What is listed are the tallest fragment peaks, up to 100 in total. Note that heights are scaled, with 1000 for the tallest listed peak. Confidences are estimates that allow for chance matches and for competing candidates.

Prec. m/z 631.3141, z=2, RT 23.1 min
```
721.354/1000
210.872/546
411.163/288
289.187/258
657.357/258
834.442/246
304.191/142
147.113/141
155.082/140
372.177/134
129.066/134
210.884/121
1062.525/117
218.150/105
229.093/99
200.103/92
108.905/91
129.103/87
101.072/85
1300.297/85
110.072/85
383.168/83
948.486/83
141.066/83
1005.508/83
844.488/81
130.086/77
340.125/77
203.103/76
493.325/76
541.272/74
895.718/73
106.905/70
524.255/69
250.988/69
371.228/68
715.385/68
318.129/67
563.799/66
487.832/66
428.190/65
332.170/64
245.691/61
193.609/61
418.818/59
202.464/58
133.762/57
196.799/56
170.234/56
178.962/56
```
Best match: AGAGGNIGM[+15.9949]EVAAK (0.99)
Formula: C51H88N16O19S; Theoretical neutral mass: 1260.6132 Da; Protein match: Probable extra-cytoplasmic solute receptor (H16_B1450, Q0K186)
Explained peaks: a2 at 101.072, b2 at 129.066, y1-H2O at 129.103, y1-NH3 at 130.086, y1 at 147.113, b3 at 200.103, y2 at 218.150, internal-GGN at 229.093, y3 at 289.187, y4-NH3 at 371.228, b6-NH3 at 411.163, b6 at 428.190, b7 at 541.272, y7-CH4SO at 657.357, y7 at 721.354, y8 at 834.442, y9 at 948.486, y10 at 1005.508, y11 at 1062.525

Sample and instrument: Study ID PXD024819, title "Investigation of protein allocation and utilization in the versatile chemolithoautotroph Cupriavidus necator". Source species: Cupriavidus necator H16. Proteins were cut into peptides with trypsin. The fragmentation method was HCD, and the measurements were made on Q Exactive HF.